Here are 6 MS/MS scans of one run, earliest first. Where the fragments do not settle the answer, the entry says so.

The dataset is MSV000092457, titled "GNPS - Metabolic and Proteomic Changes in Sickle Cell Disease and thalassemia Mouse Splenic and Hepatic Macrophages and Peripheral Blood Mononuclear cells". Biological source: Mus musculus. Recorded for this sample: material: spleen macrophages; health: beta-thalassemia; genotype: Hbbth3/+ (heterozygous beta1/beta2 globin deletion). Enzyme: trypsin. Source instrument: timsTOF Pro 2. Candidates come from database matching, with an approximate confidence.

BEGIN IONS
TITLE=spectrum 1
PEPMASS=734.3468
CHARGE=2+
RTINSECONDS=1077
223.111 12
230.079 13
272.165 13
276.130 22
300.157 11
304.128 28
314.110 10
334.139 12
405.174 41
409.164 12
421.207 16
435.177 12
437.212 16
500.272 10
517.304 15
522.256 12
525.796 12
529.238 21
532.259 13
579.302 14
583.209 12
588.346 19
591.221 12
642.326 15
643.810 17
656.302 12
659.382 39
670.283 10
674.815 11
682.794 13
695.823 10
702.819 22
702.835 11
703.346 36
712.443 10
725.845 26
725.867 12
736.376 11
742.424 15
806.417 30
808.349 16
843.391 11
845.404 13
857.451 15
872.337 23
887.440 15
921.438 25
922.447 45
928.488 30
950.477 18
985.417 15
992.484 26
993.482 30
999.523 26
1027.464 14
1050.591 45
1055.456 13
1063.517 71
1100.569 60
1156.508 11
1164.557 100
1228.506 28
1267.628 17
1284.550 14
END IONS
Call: TW(ox)TAADM(ox)AAQITR (confidence 0.75)
Identified fragments:
* 1164.557 = y11
* 1063.517 = y10
* 1100.569 = y11-CH4SO
* 405.174 = b3
* 659.382 = y6
* 993.482 = y9 iso1
* 928.488 = y9-CH4SO
* 806.417 = y7
* 304.128 = b2
* 999.523 = y10-CH4SO
* 992.484 = y9
* 725.845 = precursor-NH3++
* 921.438 = y8
* 276.130 = a2
* 529.238 = b5-H2O
* 588.346 = y5
* 517.304 = y4
* 857.451 = y8-CH4SO
* 742.424 = y7-CH4SO
* 532.259 = y10++
* 674.815 = y12-H2O++

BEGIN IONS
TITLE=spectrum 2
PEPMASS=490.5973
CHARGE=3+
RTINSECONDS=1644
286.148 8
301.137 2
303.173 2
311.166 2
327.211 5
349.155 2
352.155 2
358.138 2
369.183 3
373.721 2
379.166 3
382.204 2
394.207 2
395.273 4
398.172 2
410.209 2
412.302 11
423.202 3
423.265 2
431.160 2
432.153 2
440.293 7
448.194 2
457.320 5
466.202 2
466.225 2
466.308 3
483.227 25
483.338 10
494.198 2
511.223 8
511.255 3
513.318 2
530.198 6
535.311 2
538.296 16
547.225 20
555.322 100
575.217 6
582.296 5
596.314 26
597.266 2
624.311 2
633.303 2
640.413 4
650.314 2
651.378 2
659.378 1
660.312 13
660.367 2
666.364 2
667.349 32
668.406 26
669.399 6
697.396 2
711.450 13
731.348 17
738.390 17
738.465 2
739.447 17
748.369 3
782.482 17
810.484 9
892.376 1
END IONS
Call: RIGLDLAALN(-nh3)M(ox)QR (confidence 0.60); RIGLDLAALNM(ox)Q(-nh3)R (confidence 0.15)
The doubt is over which residue is modified.
Identified fragments (first sequence):
* 555.322 = b5
* 667.349 = y6-CH4SO
* 668.406 = b6
* 596.314 = y5-CH4SO
* 483.227 = y4-CH4SO
* 547.225 = y4
* 731.348 = y6
* 738.390 = y7-CH4SO
* 782.482 = a8
* 739.447 = b7
* 538.296 = b5-NH3
* 660.312 = y5
* 711.450 = a7
* 412.302 = a4
* 810.484 = b8
* 286.148 = y2-NH3
* 440.293 = b4
* 530.198 = y4-NH3
* 327.211 = b3
* 640.413 = a6
* 303.173 = y2
* 423.265 = b4-NH3
* 651.378 = b6-NH3

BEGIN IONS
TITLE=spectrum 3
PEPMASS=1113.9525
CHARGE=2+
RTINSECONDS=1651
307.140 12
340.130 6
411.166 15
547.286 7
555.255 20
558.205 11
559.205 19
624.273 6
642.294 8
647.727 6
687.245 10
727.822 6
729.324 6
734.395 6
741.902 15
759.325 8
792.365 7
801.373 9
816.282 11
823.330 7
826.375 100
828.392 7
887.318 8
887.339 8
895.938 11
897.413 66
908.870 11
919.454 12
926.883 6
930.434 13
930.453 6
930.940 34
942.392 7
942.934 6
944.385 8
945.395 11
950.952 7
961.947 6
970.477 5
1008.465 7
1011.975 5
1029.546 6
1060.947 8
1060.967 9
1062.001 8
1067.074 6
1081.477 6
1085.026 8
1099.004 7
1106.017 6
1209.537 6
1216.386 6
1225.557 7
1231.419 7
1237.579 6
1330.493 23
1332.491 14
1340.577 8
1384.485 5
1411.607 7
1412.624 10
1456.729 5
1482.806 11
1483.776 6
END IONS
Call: C(pyrocam)PVAM(ox)EEADDNVAPSSTFC(cam)K (confidence 0.70)
Identified fragments:
* 826.375 = y7
* 897.413 = y8
* 1330.493 = b12
* 555.255 = y4
* 411.166 = b4
* 307.140 = y2
* 908.870 = y16++
* 558.205 = b5
* 816.282 = b7
* 687.245 = b6
* 944.385 = y17++
* 1340.577 = y12
* 642.294 = y5
* 887.318 = b8
* 1225.557 = y11
* 1411.607 = y13
* 823.330 = b8-CH4SO
* 1231.419 = b11
* 624.273 = y5-H2O
* 729.324 = y6
* 340.130 = b3
* 1384.485 = b13-NH3

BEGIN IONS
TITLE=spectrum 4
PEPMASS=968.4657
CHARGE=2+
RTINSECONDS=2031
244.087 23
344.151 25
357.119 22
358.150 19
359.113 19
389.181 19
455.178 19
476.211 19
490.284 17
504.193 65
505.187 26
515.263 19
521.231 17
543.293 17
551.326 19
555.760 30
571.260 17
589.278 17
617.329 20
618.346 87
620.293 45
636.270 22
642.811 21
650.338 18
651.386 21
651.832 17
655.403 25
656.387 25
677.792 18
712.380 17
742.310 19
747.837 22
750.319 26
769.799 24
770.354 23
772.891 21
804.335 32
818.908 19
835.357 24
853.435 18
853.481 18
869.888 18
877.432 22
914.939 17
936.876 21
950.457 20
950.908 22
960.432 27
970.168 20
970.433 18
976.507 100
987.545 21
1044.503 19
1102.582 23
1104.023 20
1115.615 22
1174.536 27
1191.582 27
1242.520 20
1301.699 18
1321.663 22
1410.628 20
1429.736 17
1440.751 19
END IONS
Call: unidentified

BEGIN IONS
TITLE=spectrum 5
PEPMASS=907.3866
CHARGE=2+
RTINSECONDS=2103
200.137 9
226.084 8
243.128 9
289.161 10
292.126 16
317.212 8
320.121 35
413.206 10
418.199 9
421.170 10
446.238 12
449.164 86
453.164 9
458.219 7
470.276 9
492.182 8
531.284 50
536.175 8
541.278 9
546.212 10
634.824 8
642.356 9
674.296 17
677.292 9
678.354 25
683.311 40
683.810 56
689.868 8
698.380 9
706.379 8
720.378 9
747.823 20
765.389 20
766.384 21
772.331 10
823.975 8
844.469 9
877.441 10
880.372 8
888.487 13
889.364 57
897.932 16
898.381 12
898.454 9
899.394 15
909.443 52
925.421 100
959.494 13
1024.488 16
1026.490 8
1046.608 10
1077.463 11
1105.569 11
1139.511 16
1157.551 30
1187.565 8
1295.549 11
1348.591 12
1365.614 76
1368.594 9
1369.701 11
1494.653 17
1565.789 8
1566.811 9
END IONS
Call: TW(diox)EPEDVC(cam)SFLENR (confidence 0.90)
Formula: C77H112N20O29S; Calculated monoisotopic mass: 1812.7625 Da; Protein: Deoxynucleoside triphosphate triphosphohydrolase SAMHD1 (Samhd1, Q60710); Residues: 76-89; Organism: Mus musculus
Identified fragments:
* 925.421 = y7
* 449.164 = b3
* 1365.614 = y11
* 889.364 = b7
* 683.810 = y11++ iso1
* 531.284 = y4
* 683.311 = y11++
* 320.121 = b2
* 678.354 = y5
* 765.389 = y6
* 747.823 = y12++
* 674.296 = y11-H2O++
* 1494.653 = y12
* 292.126 = a2
* 1139.511 = y9
* 1024.488 = y8
* 1348.591 = y11-NH3
* 898.381 = precursor-H2O++
* 421.170 = a3
* 289.161 = y2
* 546.212 = b4
* 418.199 = y3

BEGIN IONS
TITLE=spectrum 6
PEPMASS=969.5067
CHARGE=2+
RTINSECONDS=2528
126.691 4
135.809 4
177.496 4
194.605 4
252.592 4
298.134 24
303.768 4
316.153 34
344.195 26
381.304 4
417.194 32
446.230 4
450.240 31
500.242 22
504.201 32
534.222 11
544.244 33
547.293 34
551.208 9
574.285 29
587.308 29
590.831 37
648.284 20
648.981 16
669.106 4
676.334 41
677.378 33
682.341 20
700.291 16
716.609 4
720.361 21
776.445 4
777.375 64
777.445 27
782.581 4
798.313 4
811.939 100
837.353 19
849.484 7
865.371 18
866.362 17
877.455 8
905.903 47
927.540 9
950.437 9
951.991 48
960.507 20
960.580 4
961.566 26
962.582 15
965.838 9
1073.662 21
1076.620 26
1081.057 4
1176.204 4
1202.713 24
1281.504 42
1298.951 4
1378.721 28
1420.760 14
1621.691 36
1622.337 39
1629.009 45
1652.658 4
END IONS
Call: DSITTW(diox)EILAVSLSDKK (confidence 0.90)
Formula: C85H140N20O31; Calculated monoisotopic mass: 1936.9993 Da
Identified fragments:
* 811.939 = y14++
* 316.153 = b3
* 677.378 = y6
* 417.194 = b4
* 1202.713 = y11
* 500.242 = b5-H2O
* 1073.662 = y10
* 960.507 = precursor-H2O++
* 865.371 = b7
* 1420.760 = y12
* 776.445 = y7
* 960.580 = y9